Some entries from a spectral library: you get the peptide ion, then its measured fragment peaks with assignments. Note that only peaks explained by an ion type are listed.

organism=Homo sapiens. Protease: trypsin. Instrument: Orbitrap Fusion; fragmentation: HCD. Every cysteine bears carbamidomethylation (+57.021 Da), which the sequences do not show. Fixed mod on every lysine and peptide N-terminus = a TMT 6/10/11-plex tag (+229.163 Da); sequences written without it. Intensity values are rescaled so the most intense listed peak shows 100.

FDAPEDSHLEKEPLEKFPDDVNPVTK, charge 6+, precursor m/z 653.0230
477.323 100 y2
230.170 40 whole tag
376.275 29 y1
904.422 25 b6
991.454 17 b7
563.302 16 b3
619.650 16 b12(3+)
492.264 15 b2
120.080 15 Imm-F
576.390 13 y3
673.445 13 y4
789.398 8 b5
564.759 8 b8(2+)
328.113 8 int. PDD
729.407 7 y15(3+)
973.437 5 b7-H2O
337.225 5 y4(2+)
928.974 5 b12(2+)
555.752 5 b8-H2O(2+)
686.330 4 b10(2+) M+1
685.824 4 b10(2+)
Confidence in the match: 0.99

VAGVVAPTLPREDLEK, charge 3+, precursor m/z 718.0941
230.169 100 whole tag
329.237 33 b1
726.468 32 b6
556.364 32 b4
655.433 31 b5
301.243 29 a1
376.275 26 y1
912.524 26 y15(2+)
618.402 19 y3
457.296 18 b3
1098.595 15 y7-NH3
1426.802 15 y10
877.000 14 y14(2+)
400.276 14 b2
767.943 14 b13(2+)
862.467 10 y5
528.368 10 a4
749.421 9 y11(2+)
713.906 8 y10(2+)
1497.842 8 y11
228.134 8 int. AGV
798.959 7 y12(2+)
505.319 7 y2
549.800 7 y7-NH3(2+)
1596.898 7 y12
181.097 6 int. PT-H2O
558.317 6 y7(2+)
924.567 6 b8
889.000 6 b15(2+)
733.425 5 y4
327.201 5 int. AGVV
1115.617 5 y7
171.112 4 int. VA
1037.652 4 b9
1409.760 4 y10-NH3
199.107 4 int. PT
906.567 3 b8-H2O
270.144 3 int. APT
645.905 3 b11(2+)
848.502 3 y13(2+)
614.858 3 y8(2+)
487.310 3 y2-H2O
Confidence in the match: 0.99

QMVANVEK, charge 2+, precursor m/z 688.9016
230.170 100 whole tag
358.227 53 b1
489.266 46 b2
376.275 39 y1
588.338 33 b3
789.463 30 y5
773.415 25 b5
330.232 24 a1
505.319 23 y2
1019.570 21 y7
659.371 21 b4
718.429 17 y4
872.482 16 b6
888.529 15 y6
680.389 15 prec-NH3(2+)
560.341 12 a3
604.381 12 y3
1001.524 10 b7
461.272 10 a2
487.303 5 y2-H2O
1002.542 5 y7-NH3
285.156 4 int. VAN
701.406 4 y4-NH3
Confidence in the match: 0.99

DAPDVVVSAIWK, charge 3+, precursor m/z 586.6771
727.380 100 b5
628.311 80 b4
230.170 70 whole tag
562.353 70 y2
376.274 67 y1
826.451 40 b6
675.436 17 y3
833.501 15 y5
416.236 13 b2
159.091 10 Imm-W
458.279 9 y6-NH3(2+)
699.389 9 a5
345.196 7 b1
994.530 7 b8-H2O
746.475 6 y4
273.168 5 y2-NH3(2+)
932.569 4 y6
Confidence in the match: 0.99

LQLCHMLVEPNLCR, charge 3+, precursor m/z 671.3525
471.313 100 b2
230.169 91 whole tag
744.425 77 b4
659.325 49 y5
441.246 43 b5(2+)
584.396 38 b3
1000.516 34 y8
887.435 30 y7
343.254 29 b1
133.042 27 Imm-C(cam)
175.118 21 y1
788.367 16 y6
1131.557 14 y9
315.259 14 a1
506.765 14 b6(2+)
881.482 10 b5
443.317 9 a2
318.123 9 y2-NH3
325.185 8 int. PNL
556.401 8 a3
642.307 7 y5-NH3
335.148 7 y2
563.312 5 b7(2+)
Confidence in the match: 0.99

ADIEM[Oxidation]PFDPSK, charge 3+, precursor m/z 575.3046
560.359 100 y3
658.360 82 b4
416.233 52 b2
529.317 38 b3
217.133 34 int. PF-CO
230.170 27 whole tag
376.275 26 y1
463.307 26 y2
805.396 24 b5
360.155 24 int. PFD
675.386 23 y4
741.394 20 b5-CH4SO
280.683 16 y3(2+)
630.367 11 a4
213.086 10 int. DP
277.085 7 int. EM[Oxidation]
501.324 7 a3
120.081 6 Imm-F
301.207 6 b1
245.128 6 int. PF
185.092 4 int. PS
553.972 4 prec-CH4SO(3+)
542.350 4 y3-H2O
822.455 4 y5
273.212 2 a1
259.074 2 int. EM[Oxidation]-H2O
920.506 2 y6 M+1
329.684 2 y4-NH3(2+)
157.097 2 int. PS-CO
919.510 2 y6
245.096 2 int. M[Oxidation]P
787.386 2 b5-H2O
Confidence in the match: 0.99